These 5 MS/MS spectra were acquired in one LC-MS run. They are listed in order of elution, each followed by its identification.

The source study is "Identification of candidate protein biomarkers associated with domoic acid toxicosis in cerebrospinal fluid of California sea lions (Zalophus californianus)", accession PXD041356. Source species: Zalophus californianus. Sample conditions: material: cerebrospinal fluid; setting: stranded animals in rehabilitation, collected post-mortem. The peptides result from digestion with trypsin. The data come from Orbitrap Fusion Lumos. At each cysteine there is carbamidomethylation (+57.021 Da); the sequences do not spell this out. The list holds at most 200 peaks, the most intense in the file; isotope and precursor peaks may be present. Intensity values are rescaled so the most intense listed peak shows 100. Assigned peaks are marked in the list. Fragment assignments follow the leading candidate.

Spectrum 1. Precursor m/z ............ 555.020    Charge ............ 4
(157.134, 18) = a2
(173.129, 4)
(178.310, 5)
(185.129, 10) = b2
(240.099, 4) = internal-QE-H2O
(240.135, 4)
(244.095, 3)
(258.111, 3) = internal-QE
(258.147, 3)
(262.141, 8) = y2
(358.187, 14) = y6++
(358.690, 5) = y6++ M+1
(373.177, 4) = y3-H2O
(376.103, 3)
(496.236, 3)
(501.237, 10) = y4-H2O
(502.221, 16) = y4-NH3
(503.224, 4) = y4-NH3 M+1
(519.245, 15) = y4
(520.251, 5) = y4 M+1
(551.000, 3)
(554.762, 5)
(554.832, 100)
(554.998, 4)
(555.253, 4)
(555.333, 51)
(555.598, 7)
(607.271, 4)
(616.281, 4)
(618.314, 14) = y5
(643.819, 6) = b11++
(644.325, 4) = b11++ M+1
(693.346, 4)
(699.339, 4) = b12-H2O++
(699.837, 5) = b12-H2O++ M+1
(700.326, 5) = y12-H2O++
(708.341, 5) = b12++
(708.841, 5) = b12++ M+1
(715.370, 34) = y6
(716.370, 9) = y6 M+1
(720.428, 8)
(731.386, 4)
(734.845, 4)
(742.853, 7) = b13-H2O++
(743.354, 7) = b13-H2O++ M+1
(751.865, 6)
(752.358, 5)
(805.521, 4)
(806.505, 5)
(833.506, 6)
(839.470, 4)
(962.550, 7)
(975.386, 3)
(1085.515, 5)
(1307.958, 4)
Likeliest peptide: ALEDKDKTQEQESPVQEDK 90%
Explained intensity: 44%
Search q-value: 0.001
Organism: Zalophus californianus
Observed mass: 2216.051 Da
Residues the ladder does not order: A1-L2, E3-Q11, Q16-E17, D18-K19

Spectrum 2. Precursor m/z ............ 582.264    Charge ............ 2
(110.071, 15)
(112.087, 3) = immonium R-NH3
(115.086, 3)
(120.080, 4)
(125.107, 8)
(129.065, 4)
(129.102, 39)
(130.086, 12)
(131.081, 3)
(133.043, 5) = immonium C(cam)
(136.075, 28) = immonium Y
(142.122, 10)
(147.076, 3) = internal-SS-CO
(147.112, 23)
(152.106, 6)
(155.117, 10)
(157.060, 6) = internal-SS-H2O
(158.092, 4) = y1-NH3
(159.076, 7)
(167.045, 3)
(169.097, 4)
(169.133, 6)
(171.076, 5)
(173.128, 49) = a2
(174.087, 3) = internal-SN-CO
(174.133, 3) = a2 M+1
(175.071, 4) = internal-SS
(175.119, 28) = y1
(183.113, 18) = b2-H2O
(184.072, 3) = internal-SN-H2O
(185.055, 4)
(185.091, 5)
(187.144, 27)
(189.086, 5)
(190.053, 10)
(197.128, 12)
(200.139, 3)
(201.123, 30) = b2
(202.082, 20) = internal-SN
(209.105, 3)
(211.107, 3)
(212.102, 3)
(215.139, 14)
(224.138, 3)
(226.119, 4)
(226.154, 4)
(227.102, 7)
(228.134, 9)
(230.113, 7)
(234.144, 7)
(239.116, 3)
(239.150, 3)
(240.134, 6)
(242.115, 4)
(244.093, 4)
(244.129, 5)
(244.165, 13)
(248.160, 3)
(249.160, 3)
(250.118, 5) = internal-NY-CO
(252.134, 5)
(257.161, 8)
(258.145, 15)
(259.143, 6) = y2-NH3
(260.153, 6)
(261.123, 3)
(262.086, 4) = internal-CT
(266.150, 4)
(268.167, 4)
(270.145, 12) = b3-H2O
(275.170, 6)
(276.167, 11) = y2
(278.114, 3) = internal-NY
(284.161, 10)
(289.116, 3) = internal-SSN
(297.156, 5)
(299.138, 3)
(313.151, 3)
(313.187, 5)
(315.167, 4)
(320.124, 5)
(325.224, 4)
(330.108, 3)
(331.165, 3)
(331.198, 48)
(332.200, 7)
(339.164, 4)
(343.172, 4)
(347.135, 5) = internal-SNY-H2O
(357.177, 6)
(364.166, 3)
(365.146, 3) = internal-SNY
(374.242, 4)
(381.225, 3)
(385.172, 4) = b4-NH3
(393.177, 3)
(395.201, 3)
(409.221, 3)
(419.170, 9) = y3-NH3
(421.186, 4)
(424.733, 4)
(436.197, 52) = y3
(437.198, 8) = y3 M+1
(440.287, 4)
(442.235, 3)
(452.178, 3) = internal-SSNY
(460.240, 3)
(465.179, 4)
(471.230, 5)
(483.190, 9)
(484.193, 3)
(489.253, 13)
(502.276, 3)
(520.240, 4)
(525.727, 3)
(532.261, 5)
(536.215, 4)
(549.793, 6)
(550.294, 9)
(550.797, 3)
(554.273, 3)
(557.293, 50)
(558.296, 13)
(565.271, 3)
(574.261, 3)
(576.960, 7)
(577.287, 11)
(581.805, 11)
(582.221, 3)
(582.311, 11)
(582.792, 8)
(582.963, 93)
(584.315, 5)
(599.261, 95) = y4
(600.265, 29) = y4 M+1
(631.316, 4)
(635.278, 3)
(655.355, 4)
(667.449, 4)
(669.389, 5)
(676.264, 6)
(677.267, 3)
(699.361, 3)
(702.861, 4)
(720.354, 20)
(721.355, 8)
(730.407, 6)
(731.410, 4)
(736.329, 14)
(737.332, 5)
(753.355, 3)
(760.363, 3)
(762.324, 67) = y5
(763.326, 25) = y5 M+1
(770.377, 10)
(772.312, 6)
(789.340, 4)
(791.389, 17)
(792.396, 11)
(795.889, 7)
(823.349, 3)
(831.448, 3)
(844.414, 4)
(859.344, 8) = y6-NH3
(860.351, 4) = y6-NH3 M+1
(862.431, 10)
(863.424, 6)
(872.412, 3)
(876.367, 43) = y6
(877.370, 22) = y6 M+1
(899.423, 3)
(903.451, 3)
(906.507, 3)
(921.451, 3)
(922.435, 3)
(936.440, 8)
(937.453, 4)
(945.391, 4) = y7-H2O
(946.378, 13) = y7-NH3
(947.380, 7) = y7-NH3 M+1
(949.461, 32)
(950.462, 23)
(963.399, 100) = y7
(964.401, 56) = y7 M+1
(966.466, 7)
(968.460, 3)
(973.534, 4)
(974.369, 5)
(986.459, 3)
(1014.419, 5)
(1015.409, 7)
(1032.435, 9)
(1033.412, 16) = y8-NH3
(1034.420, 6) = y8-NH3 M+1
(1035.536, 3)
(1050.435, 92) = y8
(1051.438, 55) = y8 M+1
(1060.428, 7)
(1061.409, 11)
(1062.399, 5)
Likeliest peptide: LSSNYYCTR 99%
Explained intensity: 46%
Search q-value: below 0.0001
Organism: Zalophus californianus
Observed mass: 1162.513 Da
Residues the ladder does not order: none
Apparently also in the isolation window: RADQLADESLESTRR, charge 3, m/z 582.96; its peaks: 343.17: b3; 471.23: b4; 584.32: b5; 655.36: b6; 770.38: b7; 899.42: b8; 986.46: b9

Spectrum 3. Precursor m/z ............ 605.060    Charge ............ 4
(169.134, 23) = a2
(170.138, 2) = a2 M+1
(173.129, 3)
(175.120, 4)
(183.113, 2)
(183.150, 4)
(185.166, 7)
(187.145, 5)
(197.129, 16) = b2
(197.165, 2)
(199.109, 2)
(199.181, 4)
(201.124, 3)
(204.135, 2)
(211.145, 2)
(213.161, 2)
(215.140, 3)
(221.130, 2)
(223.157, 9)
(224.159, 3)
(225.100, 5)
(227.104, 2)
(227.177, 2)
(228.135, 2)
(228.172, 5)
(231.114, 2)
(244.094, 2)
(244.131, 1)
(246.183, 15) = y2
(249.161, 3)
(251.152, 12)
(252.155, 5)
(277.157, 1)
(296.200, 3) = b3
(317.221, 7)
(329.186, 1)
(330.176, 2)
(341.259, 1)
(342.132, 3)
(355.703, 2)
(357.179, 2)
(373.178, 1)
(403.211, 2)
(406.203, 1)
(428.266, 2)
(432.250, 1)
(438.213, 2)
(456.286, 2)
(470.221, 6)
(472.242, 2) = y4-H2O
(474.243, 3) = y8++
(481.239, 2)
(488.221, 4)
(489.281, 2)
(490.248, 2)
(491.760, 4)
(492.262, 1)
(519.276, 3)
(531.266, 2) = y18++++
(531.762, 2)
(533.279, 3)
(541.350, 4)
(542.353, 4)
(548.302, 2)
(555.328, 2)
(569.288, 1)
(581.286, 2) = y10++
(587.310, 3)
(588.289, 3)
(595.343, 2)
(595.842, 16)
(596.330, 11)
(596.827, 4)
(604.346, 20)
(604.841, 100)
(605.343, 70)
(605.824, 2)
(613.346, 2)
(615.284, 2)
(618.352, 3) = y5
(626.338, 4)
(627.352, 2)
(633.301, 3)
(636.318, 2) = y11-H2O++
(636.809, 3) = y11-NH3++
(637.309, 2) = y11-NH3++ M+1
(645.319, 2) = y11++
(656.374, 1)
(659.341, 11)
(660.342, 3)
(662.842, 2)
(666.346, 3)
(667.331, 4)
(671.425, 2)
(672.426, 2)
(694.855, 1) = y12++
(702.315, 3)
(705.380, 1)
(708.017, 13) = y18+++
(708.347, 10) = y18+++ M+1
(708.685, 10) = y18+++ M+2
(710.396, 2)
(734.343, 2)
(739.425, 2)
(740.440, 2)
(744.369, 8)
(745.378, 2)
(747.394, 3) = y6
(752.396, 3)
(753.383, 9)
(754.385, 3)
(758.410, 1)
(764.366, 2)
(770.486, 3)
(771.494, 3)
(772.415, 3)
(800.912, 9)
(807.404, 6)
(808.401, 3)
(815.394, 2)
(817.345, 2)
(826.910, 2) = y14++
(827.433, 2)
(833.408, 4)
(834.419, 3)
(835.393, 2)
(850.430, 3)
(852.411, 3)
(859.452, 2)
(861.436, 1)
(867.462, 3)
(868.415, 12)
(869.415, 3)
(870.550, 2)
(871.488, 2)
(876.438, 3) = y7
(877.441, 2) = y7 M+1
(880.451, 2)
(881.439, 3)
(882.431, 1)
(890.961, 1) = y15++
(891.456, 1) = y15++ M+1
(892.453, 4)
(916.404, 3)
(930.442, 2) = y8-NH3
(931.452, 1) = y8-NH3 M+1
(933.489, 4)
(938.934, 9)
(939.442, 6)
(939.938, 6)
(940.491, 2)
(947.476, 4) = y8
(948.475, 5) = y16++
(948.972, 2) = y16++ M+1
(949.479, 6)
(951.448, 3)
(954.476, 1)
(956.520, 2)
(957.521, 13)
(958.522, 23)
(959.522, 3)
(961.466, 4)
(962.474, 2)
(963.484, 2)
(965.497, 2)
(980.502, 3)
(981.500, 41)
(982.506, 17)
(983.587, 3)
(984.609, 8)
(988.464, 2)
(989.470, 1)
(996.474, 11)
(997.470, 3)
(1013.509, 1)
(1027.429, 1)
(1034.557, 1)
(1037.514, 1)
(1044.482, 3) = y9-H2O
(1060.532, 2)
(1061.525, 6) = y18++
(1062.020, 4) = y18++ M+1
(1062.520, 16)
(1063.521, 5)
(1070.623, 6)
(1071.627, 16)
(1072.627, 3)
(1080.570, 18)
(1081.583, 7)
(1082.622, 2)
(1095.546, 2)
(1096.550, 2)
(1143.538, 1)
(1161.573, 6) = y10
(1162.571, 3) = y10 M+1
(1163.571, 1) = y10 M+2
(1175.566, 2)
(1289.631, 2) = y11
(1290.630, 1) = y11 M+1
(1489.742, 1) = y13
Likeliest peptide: VPVPEDKYTVQVDAEEKEDVK 99%
Explained intensity: 17%
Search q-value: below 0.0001
Observed mass: 2416.211 Da
Residues the ladder does not order: V1-P2, P4-E5, V12-D13, K17-D19, V20-K21
Apparently also in the isolation window: KVLNSFSDGLK, charge 2, m/z 604.34; its peaks: 228.17: b2; 317.22: y3; 341.26: b3; 432.25: y4; 753.38: y7

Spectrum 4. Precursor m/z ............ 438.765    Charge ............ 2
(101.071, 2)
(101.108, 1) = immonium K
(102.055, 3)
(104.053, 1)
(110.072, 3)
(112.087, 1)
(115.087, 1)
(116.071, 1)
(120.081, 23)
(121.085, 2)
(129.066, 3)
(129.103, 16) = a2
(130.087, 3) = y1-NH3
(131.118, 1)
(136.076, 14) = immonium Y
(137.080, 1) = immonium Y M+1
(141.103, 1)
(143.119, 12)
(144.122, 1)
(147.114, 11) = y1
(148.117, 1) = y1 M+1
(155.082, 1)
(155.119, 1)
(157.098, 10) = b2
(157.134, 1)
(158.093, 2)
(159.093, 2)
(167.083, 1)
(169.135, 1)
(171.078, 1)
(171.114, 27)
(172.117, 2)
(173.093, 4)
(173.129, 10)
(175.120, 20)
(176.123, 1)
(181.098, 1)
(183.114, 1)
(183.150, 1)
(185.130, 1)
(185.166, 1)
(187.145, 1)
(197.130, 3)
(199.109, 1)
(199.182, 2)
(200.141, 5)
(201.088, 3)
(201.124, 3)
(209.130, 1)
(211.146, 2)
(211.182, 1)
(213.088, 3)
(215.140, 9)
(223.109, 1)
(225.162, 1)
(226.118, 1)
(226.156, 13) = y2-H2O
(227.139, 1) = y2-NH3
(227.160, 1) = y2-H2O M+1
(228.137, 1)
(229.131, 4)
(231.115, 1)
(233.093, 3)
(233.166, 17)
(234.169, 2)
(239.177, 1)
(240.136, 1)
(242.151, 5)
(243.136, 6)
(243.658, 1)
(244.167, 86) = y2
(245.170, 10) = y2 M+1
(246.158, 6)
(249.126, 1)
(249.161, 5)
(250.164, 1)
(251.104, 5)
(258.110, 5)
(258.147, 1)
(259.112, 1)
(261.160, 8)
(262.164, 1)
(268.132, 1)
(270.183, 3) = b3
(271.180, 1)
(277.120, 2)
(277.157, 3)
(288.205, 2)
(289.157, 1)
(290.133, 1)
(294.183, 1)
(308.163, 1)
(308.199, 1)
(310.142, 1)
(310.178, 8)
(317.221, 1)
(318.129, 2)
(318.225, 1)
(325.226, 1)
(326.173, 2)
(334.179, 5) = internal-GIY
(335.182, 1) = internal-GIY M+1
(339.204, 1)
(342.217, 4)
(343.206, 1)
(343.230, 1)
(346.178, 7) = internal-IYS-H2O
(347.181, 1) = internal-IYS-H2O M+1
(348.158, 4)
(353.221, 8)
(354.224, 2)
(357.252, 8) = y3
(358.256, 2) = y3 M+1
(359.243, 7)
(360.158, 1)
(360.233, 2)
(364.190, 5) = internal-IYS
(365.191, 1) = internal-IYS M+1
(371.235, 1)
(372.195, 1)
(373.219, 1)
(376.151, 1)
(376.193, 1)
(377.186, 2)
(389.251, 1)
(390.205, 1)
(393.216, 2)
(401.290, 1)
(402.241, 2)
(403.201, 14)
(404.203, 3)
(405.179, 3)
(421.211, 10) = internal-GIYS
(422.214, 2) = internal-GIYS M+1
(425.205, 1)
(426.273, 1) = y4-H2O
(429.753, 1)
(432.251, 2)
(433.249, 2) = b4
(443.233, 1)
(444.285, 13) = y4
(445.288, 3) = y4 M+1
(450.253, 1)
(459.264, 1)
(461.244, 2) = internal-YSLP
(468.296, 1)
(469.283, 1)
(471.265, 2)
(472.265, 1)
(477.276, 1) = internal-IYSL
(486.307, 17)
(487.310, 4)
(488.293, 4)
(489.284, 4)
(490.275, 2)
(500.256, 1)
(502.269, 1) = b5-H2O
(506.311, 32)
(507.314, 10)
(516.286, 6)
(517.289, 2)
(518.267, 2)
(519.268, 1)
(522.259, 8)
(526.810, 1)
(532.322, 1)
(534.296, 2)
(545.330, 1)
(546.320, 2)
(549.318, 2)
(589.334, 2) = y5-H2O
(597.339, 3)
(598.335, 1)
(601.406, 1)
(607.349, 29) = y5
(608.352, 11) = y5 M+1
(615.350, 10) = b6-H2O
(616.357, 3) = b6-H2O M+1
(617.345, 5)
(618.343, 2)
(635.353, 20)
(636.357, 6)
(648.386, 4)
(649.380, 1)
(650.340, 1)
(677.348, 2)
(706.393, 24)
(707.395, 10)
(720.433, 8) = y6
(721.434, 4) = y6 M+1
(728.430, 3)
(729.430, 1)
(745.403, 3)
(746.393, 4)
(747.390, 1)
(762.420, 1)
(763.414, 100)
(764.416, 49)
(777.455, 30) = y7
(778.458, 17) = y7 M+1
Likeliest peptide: VGIYSLPK 99%
Explained intensity: 34%
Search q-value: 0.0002
Organism: Zalophus californianus
Observed mass: 875.515 Da
Residues the ladder does not order: none
Apparently also in the isolation window: IGAEFLAR, charge 2, m/z 438.75; its peaks: 171.11: b2; 175.12: y1; 242.15: b3; 246.16: y2; 359.24: y3; 506.31: y4; 518.27: b5; 635.35: y5; 706.39: y6; 763.41: y7

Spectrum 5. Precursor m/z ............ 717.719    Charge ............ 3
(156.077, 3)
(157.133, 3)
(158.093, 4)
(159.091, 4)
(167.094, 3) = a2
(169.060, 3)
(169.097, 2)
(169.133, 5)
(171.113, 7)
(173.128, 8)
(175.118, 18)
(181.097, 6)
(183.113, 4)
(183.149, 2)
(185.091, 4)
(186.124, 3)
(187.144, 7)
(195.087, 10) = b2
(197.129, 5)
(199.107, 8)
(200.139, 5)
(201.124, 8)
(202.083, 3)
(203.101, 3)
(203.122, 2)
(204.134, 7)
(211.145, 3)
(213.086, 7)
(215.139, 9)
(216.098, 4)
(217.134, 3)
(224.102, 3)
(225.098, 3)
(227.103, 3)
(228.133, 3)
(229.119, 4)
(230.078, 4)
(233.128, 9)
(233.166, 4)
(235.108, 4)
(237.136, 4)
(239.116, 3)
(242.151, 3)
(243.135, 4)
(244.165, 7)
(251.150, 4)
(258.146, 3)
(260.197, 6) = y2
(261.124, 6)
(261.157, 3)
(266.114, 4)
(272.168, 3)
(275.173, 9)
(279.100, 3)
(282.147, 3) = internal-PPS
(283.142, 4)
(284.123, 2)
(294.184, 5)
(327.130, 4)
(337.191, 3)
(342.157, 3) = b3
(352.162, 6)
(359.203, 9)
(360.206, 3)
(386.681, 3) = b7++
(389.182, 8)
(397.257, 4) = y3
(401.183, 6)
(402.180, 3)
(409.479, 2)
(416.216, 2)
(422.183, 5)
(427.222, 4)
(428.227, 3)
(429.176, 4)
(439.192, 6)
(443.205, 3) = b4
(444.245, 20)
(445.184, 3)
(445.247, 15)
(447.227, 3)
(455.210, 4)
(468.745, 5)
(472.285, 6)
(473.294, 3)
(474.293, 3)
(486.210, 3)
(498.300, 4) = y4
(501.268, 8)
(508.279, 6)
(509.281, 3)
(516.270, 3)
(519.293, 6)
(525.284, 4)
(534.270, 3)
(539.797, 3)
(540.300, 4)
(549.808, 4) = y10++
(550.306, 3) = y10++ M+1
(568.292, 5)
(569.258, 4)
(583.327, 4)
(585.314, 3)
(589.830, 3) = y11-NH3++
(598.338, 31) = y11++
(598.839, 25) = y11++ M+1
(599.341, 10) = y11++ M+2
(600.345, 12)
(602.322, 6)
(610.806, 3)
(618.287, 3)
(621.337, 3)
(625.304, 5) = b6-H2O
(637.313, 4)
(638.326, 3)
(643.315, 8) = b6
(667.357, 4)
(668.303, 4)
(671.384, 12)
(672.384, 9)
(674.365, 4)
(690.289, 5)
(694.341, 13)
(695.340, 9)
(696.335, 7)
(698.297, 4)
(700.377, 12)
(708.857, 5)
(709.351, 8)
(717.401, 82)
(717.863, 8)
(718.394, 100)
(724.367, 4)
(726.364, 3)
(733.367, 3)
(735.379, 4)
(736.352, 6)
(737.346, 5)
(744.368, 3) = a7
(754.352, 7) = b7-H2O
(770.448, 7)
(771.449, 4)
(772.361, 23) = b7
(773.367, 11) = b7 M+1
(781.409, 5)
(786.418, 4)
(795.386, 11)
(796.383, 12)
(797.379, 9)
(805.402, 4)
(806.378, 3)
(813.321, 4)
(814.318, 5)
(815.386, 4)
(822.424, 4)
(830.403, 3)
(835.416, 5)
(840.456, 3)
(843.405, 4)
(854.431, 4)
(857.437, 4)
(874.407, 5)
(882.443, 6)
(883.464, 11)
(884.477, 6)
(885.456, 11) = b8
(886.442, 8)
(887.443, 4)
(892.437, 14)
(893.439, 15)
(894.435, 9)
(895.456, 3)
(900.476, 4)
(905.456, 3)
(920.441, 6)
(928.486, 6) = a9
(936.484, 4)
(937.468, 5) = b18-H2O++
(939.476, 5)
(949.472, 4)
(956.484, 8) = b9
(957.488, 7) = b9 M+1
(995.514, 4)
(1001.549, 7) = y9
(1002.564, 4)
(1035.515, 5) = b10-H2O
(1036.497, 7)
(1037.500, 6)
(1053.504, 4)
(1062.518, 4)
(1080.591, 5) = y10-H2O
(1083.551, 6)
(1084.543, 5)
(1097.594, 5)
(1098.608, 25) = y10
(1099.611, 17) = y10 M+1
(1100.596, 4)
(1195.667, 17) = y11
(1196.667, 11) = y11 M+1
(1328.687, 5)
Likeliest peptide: GHFTSLELAPPSTLTTTHLK 90%
Explained intensity: 22%
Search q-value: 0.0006
Organism: Zalophus californianus
Observed mass: 2150.135 Da
Residues the ladder does not order: G1-H2, S5-L6, S12-T16, L19-K20
Apparently also in the isolation window: ETIELVHTEPTEVAQLPSR, charge 3, m/z 717.04; its peaks: 175.12: y1; 359.20: y3; 472.29: y4; 600.35: y5; 671.38: y6; 770.45: y7; 1097.59: y10